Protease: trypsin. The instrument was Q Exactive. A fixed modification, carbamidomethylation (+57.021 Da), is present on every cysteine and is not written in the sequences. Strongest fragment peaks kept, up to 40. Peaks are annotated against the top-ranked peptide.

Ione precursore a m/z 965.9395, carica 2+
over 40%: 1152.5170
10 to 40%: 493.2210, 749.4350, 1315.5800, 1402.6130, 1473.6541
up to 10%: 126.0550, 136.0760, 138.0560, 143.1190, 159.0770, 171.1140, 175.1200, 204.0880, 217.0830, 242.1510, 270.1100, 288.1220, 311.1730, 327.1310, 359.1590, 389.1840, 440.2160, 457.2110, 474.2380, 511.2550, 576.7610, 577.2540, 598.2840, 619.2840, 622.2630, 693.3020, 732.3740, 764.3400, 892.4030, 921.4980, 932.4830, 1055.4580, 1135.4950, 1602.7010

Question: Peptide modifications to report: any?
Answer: No, there is none to report.

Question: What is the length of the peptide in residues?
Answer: It contains 18 residues.

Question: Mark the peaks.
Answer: y1 (175.12), y4 (493.22), y5 (622.26), y6 (693.30), y7 (764.34), y8 (892.40), y9 (1055.46), y10 (1152.52), y10^2+ (576.76), y11 (1315.58), y12 (1402.61), y13 (1473.65), y14 (1602.70), b2 (171.11), b3 (242.15), y10-NH3 (1135.50), b4-H2O (311.17), b5-H2O (440.22), b6-H2O (511.26), b7-H2O (598.28), a2 (143.12), int AS (159.08), int SE (217.08), int ASE-H2O (270.11), int ASE (288.12), int ASEA (359.16), int PYQ (389.18), immonium Y (136.08)

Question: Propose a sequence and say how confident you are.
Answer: GIASEASYPYQAAEGTCR
Chance of being right: 99%